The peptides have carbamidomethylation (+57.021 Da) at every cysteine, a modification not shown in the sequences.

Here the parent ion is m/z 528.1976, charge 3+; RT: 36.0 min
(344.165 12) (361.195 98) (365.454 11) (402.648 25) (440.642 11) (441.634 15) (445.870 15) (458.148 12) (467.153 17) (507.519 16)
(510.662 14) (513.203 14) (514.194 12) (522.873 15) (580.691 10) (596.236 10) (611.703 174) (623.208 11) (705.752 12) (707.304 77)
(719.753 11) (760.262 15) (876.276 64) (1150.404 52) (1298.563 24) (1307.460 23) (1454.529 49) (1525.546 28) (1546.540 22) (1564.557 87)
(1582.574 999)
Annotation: 361.195 y2; 707.304 y6; 1307.460 y12; 1454.529 y13; 1525.546 y14; 876.276 b9; 344.165 y2-NH3; 1582.574 parent
Best hit: GAFTSAGMDGSSDWR plus a calcium ion in place of two protons (+37.947 Da), site not determined (prob. 0.40); or none of these (prob. 0.60)
Measured neutral mass: 1581.571 Da

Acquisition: The peptides result from digestion with trypsin.